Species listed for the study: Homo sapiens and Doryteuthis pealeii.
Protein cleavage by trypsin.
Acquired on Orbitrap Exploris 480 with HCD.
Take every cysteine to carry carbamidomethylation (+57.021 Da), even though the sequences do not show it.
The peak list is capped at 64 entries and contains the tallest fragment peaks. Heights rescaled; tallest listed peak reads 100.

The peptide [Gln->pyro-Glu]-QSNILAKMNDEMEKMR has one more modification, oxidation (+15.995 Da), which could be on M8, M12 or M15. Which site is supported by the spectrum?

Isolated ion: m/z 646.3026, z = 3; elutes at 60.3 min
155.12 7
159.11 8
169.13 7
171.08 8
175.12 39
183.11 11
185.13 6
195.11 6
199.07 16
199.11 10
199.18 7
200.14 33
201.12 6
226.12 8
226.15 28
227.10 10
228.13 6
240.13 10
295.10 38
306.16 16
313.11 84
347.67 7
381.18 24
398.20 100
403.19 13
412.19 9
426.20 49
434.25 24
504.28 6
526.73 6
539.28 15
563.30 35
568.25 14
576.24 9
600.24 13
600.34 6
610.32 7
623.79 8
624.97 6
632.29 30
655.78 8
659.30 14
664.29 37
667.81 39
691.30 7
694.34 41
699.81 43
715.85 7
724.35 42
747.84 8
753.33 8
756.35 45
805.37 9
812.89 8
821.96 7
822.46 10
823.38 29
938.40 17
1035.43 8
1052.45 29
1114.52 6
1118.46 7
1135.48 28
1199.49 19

The ions y(5) at 694.34, y(6) at 823.38 and y(8) at 1052.45 fit M8 and not M12. The ion evidence from y(4) at 563.30, y(5) at 694.34 and y(6) at 823.38 matches a modified M8 and not a modification on M15. Modified at M8: [Gln->pyro-Glu]-QSNILAKM[Oxidation]NDEMEKMR.

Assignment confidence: 99%
Labelled peaks: 171.08: a(2), 175.12: y(1), 185.13: int LA, 199.07: b(2), 200.14: int AK, 228.13: int NI, 295.10: b(3)-H2O, 306.16: y(2), 313.11: b(3), 347.67: y(5)++, 398.20: a(4), 403.19: y(6)-H2O++, 412.19: y(6)++, 426.20: b(4), 434.25: y(3), 526.73: y(8)++, 539.28: b(5), 563.30: y(4), 568.25: y(9)-CH4SO++, 600.24: y(9)++, 610.32: b(6), 624.97: p-CH4SO+++, 632.29: y(10)-CH4SO++, 655.78: y(10)-NH3++, 664.29: y(10)++, 667.81: y(11)-CH4SO++, 691.30: y(11)-NH3++, 694.34: y(5), 699.81: y(11)++, 724.35: y(12)-CH4SO++, 747.84: y(12)-NH3++, 756.35: y(12)++, 805.37: y(6)-H2O, 812.89: y(13)++, 823.38: y(6), 938.40: y(7), 1035.43: y(8)-NH3, 1052.45: y(8), 1114.52: b(10), 1135.48: y(9)-CH4SO, 1199.49: y(9)